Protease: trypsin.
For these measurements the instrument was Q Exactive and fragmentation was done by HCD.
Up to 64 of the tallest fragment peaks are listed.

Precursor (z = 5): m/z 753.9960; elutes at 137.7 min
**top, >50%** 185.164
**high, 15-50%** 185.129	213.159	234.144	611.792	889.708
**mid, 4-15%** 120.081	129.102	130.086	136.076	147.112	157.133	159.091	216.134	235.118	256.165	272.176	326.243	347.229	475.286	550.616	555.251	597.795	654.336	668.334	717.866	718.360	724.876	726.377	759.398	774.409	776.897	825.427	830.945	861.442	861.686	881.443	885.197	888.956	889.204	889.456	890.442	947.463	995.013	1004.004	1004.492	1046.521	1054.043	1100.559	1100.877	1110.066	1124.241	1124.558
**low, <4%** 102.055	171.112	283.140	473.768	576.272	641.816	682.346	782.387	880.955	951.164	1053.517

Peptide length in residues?
Length: 33 residues.

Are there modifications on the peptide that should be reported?
Yes, it has carbamidomethylation on C6 and deamidation on Q9.

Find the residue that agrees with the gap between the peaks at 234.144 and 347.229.
Delta = 113.085; match: leucine or isoleucine (L/I) (residue mass 113.084).

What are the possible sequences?
LVLAAC(cam)TWQ(deam)RPHIIVLDEPTNYLDRDSLGALSK
Probability correct: 0.85
Next best: something else [0.15]

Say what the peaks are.
mz,ion
102.055,imm. E
129.102,y(1)-H2O
130.086,y(1)-NH3
136.076,imm. Y
147.112,y(1)
157.133,int(LA-CO)
159.091,imm. W
171.112,int(LG)
185.129,int(LA)
185.164,a(2)
213.159,b(2)
216.134,y(2)-H2O
234.144,y(2)
235.118,int(PH)
256.165,int(LAA)
326.243,b(3)
347.229,y(3)
473.768,y(9)++
475.286,y(5)
550.616,y(15)+++
717.866,b(12)++
726.377,y(13)++
774.409,b(13)++
776.897,y(14)++
825.427,y(15)++
830.945,b(14)++
881.443,y(16)-NH3++
947.463,y(17)++
951.164,y(25)+++
1004.004,y(18)++
1110.066,y(20)++

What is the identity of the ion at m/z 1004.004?
Ion y(18)++ is the peak at m/z 1004.004: the last 18 residues (LDEPTNYLDRDSLGALSK), charge 2+.

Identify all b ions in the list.
b2, b3, b12, b13 and b14.